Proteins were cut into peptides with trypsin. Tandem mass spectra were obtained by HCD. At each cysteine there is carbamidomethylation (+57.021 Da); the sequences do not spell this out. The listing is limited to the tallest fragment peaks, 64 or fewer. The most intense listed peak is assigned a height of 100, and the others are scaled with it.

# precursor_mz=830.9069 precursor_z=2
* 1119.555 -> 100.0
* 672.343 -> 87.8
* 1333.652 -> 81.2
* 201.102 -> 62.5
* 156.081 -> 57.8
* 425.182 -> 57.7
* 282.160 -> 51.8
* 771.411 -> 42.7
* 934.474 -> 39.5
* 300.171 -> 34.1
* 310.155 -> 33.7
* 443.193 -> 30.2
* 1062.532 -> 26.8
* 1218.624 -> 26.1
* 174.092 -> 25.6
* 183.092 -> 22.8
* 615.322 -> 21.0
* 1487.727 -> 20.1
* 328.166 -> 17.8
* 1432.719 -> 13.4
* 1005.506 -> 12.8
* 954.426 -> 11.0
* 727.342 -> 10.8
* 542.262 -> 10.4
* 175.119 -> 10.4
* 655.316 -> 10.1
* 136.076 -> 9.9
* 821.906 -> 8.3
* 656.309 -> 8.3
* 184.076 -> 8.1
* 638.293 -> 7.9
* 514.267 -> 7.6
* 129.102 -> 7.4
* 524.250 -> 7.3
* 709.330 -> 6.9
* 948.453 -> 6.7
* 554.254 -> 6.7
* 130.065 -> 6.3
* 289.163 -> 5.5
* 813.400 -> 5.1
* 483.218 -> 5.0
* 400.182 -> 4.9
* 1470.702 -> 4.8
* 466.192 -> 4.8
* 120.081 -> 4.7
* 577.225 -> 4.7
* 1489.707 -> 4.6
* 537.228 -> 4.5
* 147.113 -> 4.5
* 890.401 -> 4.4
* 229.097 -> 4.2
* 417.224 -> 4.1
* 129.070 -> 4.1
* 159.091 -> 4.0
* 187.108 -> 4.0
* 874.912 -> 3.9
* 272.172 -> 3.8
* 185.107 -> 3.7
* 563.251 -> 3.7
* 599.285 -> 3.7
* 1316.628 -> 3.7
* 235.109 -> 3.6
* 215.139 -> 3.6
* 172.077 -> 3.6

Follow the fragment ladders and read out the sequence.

The 2+ precursor ion, m/z 830.9069, has neutral mass 1659.799 Da.

From the C-terminus, the y series, with water plus one proton (19.018) as its origin:
y1 175.119: +156.101 = R
y2 289.163: +114.044 = N
y3 417.224: +128.061 = Q
y5 615.322: +198.098 = perhaps P + T (order unknown)
y6 672.343: +57.021 = G
y7 771.411: +99.068 = V
y8 934.474: +163.063 = Y
y9 1005.506: +71.032 = A
y10 1062.532: +57.026 = G
y11 1119.555: +57.023 = G
y12 1218.624: +99.069 = V
y13 1333.652: +115.028 = D
y14 1432.719: +99.067 = V
Last y -> MH+ (whole peptide): 228.09 = perhaps M + P, or N + N (order unknown)

b series read N-terminus first; origin at a proton (1.007):
b? 229.097: +228.090 = perhaps M + P, or N + N (order unknown)
b? 328.166: +99.069 = V
b? 443.193: +115.027 = D
b? 542.262: +99.069 = V
b? 599.285: +57.023 = G
b? 656.309: +57.024 = G
b? 727.342: +71.033 = A
b? 890.401: +163.059 = Y

From these steps alone: [228.090]VDVGGAYVG[198.098]QNR.

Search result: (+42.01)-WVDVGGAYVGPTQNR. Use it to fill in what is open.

Gap 228.090 -> (+42.01)-W (228.090)
Gap 198.098 -> PT (198.100)
The whole peptide comes to 1659.801 Da, against 1659.799 measured.

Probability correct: 0.85
Annotated peaks: y1 = 175.119 | y2 = 289.163 | y3 = 417.224 | y5 = 615.322 | y6 = 672.343 | y7 = 771.411 | y8 = 934.474 | y9 = 1005.506 | y10 = 1062.532 | y11 = 1119.555 | y12 = 1218.624 | y13 = 1333.652 | y14 = 1432.719 | b1 = 229.097 | b2 = 328.166 | b3 = 443.193 | b4 = 542.262 | b5 = 599.285 | b6 = 656.309 | b7 = 727.342 | b8 = 890.401 | y6-NH3 = 655.316 | y13-NH3 = 1316.628 | b2-H2O = 310.155 | b3-H2O = 425.182 | b4-H2O = 524.250 | b6-H2O = 638.293 | b7-H2O = 709.330 | a1 = 201.102 | a2 = 300.171 | a4 = 514.267 | precursor-H2O++ = 821.906 | internal AY = 235.109 | imm Y = 136.076 | imm W = 159.091